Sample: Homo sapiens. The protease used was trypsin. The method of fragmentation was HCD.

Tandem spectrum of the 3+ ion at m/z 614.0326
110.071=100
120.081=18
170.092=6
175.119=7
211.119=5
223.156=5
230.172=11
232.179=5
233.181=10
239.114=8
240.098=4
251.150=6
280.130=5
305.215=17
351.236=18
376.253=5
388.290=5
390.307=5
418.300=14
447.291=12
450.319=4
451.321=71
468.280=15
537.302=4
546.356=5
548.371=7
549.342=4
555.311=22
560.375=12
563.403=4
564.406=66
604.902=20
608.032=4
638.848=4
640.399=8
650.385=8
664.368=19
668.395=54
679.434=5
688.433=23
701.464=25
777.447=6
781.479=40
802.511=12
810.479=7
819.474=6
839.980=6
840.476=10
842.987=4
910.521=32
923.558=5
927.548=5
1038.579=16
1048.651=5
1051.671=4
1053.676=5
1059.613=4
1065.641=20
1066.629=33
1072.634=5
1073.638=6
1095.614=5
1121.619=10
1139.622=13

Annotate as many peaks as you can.
451.32 is y1 +K(tmtpro); 564.41 is y2 +L; 701.46 is y3 +H; 351.24 is y3²⁺; 802.51 is y4 +T; 1059.61 is y6 +EQ; 468.28 is b1 +(tmtpro)-Y; 555.31 is b2 +S; 668.40 is b3 +L; 781.48 is b4 +L; 910.52 is b5 +E; 1038.58 is b6 +Q; 1139.62 is b7 +T; 638.85 is b8²⁺ +H; 537.30 is b2-H2O; 650.39 is b3-H2O; 1121.62 is b7-H2O; 640.40 is a3; 608.03 is prec-H2O³⁺; 211.12 is int(TH-CO); 223.16 is int(HL-CO); 239.11 is int(TH); 251.15 is int(HL); 110.07 is imm(H); 305.22 is intact tag

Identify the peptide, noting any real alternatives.
  (tmtpro)-YSLLEQTHLK(tmtpro) - firm, 99%

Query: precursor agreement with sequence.
The computed m/z is 614.0323; the error is therefore +0.5 ppm.

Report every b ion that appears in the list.
b1, b2, b3, b4, b5, b6, b7 and b8.